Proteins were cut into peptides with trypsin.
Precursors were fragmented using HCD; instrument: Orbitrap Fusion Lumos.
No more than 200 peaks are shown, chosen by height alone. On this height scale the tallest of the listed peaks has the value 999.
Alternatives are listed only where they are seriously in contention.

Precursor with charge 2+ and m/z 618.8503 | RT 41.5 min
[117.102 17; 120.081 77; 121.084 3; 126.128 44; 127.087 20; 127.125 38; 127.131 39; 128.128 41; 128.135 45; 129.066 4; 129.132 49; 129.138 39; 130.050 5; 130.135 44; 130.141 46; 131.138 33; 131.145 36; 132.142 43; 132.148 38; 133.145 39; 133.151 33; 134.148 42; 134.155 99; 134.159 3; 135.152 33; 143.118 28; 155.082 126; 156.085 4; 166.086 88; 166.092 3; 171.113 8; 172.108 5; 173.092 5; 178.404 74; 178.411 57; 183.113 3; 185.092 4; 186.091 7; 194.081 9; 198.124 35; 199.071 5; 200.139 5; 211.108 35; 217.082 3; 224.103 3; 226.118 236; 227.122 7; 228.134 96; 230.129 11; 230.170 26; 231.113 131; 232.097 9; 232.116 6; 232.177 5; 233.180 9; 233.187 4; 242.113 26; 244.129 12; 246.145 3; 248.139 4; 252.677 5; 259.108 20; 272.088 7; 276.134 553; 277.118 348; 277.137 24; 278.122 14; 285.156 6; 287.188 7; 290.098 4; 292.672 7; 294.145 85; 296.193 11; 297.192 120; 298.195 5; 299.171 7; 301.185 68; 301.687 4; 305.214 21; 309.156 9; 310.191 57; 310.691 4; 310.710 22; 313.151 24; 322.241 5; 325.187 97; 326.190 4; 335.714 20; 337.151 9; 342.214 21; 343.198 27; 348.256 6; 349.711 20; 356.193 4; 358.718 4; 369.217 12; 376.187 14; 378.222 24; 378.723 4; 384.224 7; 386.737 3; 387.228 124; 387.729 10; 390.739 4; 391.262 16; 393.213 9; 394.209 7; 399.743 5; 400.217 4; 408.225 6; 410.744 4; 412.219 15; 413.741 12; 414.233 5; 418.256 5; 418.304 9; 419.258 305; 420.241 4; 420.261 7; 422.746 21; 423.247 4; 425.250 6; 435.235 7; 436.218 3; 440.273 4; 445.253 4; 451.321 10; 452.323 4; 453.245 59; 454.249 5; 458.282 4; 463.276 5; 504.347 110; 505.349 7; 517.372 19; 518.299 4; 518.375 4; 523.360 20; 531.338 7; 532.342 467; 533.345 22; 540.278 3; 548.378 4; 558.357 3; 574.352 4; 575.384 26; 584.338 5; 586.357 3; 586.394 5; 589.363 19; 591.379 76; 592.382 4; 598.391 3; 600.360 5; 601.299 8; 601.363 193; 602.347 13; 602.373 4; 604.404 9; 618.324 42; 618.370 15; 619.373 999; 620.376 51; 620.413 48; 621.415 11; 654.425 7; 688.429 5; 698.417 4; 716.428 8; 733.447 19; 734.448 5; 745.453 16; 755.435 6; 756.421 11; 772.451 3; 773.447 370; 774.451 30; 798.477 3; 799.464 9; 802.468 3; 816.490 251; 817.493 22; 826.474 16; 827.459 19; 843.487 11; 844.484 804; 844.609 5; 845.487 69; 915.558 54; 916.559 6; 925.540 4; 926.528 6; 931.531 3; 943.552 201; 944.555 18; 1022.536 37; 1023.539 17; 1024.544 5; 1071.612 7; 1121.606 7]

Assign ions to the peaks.
Imm-F = 120.081; Imm-F iso1 = 121.084; reporter = 126.128; PG-CO internal = 127.087; reporter = 127.125; reporter = 127.131; reporter = 128.128; reporter = 128.135; GA internal = 129.066; reporter = 129.132; reporter = 129.138; reporter = 130.135; reporter = 130.141; reporter = 131.138; reporter = 131.145; reporter = 132.142; reporter = 132.148; reporter = 133.145; reporter = 133.151; reporter = 134.148; reporter = 134.155; reporter = 134.159; reporter = 135.152; AV-CO internal = 143.118; PG internal = 155.082; PG internal iso1 = 156.085; y1 = 166.086; AV internal = 171.113; SP internal = 185.092; VQ-CO internal = 200.139; SPG-H2O internal = 224.103; PGA internal = 226.118; PGA internal iso1 = 227.122; VQ internal = 228.134; SPG internal = 242.113; y2-H2O = 276.134; y2-NH3 = 277.118; y2-H2O iso1 = 277.137; y2-NH3 iso1 = 278.122; y2 = 294.145; AVQ internal = 299.171; intact tag = 305.214; SPGA internal = 313.151; PGAV internal = 325.187; PGAV internal iso1 = 326.190; GAVQ internal = 356.193; y3-NH3 = 376.187; a1 = 391.262; y3 = 393.213; b1 = 419.258; b1 iso1 = 420.261; PGAVQ internal = 453.245; PGAVQ internal iso1 = 454.249; a2 = 504.347; a2 iso1 = 505.349; b2 = 532.342; b2 iso1 = 533.345; a3 = 591.379; a3 iso1 = 592.382; y6-NH3 = 601.299; b3-H2O = 601.363; b3-NH3 = 602.347; a4 = 688.429; b4-H2O = 698.417; b4 = 716.428; a5 = 745.453; b5-H2O = 755.435; b5-NH3 = 756.421; b5 = 773.447; b5 iso1 = 774.451; a6 = 816.490; a6 iso1 = 817.493; b6-H2O = 826.474; b6-NH3 = 827.459; b6 = 844.484; b6 iso1 = 845.487; a7 = 915.558; a7 iso1 = 916.559; b7-H2O = 925.540; b7-NH3 = 926.528; b7 = 943.552; b7 iso1 = 944.555; b8 = 1071.612

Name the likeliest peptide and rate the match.
[TMTpro]-NISPGAVQF (prob. 99%)

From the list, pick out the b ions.
b1, b2, b4, b5, b6, b7 and b8.

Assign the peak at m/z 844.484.
The ion at m/z 844.484 is b6, corresponding to the first 6 residues (NISPGA), charge 1+.